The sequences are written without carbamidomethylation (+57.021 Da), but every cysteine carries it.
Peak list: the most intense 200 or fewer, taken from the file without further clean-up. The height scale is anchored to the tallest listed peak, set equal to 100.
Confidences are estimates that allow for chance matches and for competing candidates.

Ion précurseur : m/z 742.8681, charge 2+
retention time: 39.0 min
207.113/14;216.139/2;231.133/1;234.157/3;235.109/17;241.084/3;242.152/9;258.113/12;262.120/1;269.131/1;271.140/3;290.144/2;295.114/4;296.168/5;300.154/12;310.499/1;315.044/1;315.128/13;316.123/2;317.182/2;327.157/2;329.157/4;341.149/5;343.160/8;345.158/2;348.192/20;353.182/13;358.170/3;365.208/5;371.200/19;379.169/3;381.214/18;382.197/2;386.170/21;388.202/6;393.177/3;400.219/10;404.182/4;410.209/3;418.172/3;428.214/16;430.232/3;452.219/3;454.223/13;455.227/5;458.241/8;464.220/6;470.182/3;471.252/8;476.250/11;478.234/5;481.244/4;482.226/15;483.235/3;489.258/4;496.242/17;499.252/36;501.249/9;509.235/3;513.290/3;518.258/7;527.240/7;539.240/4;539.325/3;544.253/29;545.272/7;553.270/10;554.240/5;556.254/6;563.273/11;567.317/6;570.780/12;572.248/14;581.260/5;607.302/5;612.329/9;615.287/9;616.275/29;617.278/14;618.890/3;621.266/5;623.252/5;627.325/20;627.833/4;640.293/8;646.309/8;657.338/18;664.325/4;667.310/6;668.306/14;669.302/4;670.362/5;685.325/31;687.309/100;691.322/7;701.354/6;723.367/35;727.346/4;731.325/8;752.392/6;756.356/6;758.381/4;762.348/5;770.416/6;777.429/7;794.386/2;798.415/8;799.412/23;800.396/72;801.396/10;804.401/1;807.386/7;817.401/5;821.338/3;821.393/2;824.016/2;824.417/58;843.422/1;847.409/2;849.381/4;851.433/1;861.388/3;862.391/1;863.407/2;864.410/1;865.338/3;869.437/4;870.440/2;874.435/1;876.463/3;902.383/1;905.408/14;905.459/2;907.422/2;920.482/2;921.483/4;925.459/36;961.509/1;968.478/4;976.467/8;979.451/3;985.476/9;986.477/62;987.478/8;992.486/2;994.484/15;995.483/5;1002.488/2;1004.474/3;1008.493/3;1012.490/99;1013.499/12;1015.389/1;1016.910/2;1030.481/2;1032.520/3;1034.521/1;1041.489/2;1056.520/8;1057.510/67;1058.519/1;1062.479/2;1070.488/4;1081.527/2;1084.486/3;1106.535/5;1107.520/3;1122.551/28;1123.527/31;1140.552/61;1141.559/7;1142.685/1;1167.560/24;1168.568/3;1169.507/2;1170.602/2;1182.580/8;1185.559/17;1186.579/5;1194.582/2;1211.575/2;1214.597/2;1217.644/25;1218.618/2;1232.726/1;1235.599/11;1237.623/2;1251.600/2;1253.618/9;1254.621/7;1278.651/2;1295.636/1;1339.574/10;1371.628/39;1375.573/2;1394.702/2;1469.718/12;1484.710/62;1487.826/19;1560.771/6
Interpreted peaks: 290.144 y_2, 616.275 y_4, 687.309 y_5, 800.396 y_6, 986.477 y_7, 1057.510 y_8, 1185.559 y_9, 1371.628 y_11, 300.154 b_3, 428.214 b_4, 499.252 b_5, 685.325 b_6, 798.415 b_7, 869.437 b_8, 1032.520 b_9, 410.209 b_4-H2O, 481.244 b_5-H2O, 482.226 b_5-NH3, 667.310 b_6-H2O, 668.306 b_6-NH3, 851.433 b_8-H2O, 400.219 a_4, 657.338 a_6, 770.416 a_7, 1484.710 precursor, 315.128 internal GEQ, 348.192 internal IAY, 386.170 internal GEQA, 617.278 y_4 M+1, 801.396 y_6 M+1, 870.440 b_8 M+1, 987.478 y_7 M+1, 1058.519 y_8 M+1
First choice: IGEQAWIAYYN(deam)R (confidence 0.95)
Elemental formula: C69H97N17O20
Error: +8.1 ppm
Matched intensity: 37%
Backbone bonds with an ion: 9 of 11
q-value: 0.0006
Protein: Starch-binding associating with outer membrane (SAMN05444388_103394, A0A1M5LA70)
Location: 409-420
Species: Flavobacterium johnsoniae
Precursor neutral mass: 1483.722 Da
Residues the ladder does not order: G2-E3, N11-R12

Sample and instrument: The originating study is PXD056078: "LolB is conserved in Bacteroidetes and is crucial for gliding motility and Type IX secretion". This one is from Flavobacterium johnsoniae. Outer membrane fractions of Flavobacterium johnsoniae wild type and lolA1 or lolB1 deletion strains grown in rich CYE medium were compared by label-free proteomics. The aim was to see which outer membrane proteins and lipoproteins, especially gliding and Type IX secretion components, depend on LolA1 and LolB1. The peptides come from proteins digested with trypsin. What were the spectra measured on? timsTOF Pro.